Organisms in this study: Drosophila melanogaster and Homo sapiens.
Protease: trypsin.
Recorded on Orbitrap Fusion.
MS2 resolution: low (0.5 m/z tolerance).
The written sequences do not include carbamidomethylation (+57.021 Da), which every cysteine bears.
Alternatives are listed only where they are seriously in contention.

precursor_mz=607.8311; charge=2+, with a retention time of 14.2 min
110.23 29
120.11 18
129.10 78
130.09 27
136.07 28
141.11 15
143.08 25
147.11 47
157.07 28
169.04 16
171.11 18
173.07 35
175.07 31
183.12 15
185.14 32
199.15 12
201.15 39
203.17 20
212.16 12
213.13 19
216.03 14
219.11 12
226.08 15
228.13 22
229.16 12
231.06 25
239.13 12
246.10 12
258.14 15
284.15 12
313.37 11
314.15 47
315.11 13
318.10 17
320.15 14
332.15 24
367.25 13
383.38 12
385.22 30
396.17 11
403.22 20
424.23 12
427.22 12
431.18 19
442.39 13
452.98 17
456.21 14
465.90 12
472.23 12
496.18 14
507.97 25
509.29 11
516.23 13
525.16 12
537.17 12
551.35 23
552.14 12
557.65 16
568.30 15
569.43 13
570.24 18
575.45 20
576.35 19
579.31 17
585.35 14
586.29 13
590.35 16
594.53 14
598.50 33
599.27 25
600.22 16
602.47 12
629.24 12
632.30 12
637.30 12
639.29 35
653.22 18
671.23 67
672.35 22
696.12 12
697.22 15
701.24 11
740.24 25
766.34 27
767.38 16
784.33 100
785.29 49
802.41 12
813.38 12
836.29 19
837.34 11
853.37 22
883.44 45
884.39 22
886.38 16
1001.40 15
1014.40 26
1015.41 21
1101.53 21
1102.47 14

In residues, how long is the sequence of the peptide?
Peptide length = 11 residues.

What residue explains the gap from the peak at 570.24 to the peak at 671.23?
Gap: 100.99 | Match: threonine (T) | Residue mass: 101.05

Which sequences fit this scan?
ISMVITNAHTK - very high

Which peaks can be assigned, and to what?
y1-H2O+ at 129.10, y1+ at 147.11, a2+ at 173.07, b2-H2O+ at 183.12, b2+ at 201.15, b3-H2O+ at 314.15, b3+ at 332.15, y3+ at 385.22, a4+ at 403.22, b4+ at 431.18, y8++ at 442.39, y4+ at 456.21, y9++ at 507.97, y5+ at 570.24, precursor-H2O++ at 598.50, y6+ at 671.23, y6+ M+1 at 672.35, y7+ at 784.33, y7+ M+1 at 785.29, b8-NH3+ at 813.38, y8+ at 883.44, y8+ M+1 at 884.39, y9+ at 1014.40, y9+ M+1 at 1015.41, y10+ at 1101.53, y10+ M+1 at 1102.47